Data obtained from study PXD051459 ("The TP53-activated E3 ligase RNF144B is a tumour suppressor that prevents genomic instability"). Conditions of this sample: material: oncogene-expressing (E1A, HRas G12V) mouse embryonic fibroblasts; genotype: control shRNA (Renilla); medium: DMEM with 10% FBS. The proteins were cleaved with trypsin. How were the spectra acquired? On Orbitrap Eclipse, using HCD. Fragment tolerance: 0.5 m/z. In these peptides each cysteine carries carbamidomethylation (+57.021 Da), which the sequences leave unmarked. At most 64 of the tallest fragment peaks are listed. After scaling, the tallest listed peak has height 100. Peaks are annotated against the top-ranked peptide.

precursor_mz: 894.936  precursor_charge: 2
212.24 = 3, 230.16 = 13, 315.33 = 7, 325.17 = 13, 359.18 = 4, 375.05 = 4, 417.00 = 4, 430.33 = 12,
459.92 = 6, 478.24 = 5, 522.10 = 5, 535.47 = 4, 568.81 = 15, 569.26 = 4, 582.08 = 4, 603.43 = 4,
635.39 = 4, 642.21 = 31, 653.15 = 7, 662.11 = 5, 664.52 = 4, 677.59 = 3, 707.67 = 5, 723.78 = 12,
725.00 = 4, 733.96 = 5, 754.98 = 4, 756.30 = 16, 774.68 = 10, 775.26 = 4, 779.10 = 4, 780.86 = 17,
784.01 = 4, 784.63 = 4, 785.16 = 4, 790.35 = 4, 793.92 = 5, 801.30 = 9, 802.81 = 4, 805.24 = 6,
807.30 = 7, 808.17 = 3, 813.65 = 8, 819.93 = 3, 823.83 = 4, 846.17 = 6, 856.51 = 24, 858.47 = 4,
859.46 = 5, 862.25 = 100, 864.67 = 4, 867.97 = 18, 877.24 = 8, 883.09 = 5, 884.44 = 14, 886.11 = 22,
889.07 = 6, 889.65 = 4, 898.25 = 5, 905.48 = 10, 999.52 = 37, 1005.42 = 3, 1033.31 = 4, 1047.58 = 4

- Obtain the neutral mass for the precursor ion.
  Neutral mass: 1787.857 Da; formula: (m/z − 1.00728) × 2.

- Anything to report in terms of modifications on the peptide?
  No, nothing to report.

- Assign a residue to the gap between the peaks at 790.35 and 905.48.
  Difference 115.13, in line with aspartate (D) (residue mass 115.03).

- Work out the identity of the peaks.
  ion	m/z
y(9)	999.52
y(11)^2 or y(6)	642.21
parent-H2O^2	886.11
y(13)^2	780.86
y(7)	756.30
y(10)^2	568.81
y(8)	884.44
b(3)	230.16
b(4)-H2O	325.17
y(12)^2	723.78
y(4)	430.33
b(8)	905.48
y(15)^2	859.46
a(5)	478.24
b(7)	790.35
b(6)-H2O	635.39
y(3)	359.18
b(3)-H2O	212.24

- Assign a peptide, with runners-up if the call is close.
  AASIYFHDQNPDAALR (confidence 0.99)

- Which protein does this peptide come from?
  Coatomer subunit epsilon (Cope, O89079), residues 123 to 138.

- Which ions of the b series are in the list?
  b3, b7 and b8.

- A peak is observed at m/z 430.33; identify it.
  m/z 430.33 represents y(4), namely the last 4 residues (AALR), charge 1+.

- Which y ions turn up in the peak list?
  y3, y4, y7, y8, y9, y10, y12, y13 and y15.